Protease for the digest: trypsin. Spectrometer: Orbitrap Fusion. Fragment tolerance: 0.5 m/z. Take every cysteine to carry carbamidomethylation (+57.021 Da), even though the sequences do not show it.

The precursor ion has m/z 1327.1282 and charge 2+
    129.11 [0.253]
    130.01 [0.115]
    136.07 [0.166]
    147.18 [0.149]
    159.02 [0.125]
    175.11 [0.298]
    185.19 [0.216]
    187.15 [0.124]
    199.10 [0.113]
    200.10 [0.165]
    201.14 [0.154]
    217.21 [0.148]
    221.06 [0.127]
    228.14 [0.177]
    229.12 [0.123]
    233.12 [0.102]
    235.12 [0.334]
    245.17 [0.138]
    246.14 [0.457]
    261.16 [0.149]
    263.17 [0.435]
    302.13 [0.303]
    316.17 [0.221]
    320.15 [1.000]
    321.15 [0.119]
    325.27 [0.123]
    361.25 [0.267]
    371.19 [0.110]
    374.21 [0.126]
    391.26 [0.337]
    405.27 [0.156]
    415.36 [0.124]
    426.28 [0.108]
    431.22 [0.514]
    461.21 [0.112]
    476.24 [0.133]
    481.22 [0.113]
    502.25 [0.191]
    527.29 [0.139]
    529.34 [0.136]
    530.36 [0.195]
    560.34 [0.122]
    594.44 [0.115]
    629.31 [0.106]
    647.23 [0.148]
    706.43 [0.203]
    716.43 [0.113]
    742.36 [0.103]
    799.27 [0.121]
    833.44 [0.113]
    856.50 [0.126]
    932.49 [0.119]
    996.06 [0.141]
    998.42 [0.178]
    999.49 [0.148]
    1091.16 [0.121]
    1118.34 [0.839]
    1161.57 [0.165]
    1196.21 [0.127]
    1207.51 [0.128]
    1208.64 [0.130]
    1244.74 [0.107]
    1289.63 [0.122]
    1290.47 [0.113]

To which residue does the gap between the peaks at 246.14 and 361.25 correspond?
gap=115.11; residue=aspartate (D); residue mass=115.03

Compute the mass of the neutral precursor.
Neutral mass: 2652.242 Da; formula: (m/z − 1.00728) × 2.

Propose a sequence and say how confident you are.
{"VYGVPFADVSVTEKYYEMVDDAR": "98%"}

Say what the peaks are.
320.15 is b3; 1118.34 is y19++; 246.14 is y2; 263.17 is b2; 391.26 is a4; 235.12 is a2; 302.13 is b3-H2O; 175.11 is y1; 361.25 is y3; 706.43 is a7 or y6; 998.42 is y8; 228.14 is y2-H2O; 136.07 is imm(Y); 1161.57 is y9; 996.06 is y17++; 245.17 is b2-H2O; 476.24 is y4; 1289.63 is y10; 716.43 is b7-H2O; 1290.47 is y10 isotope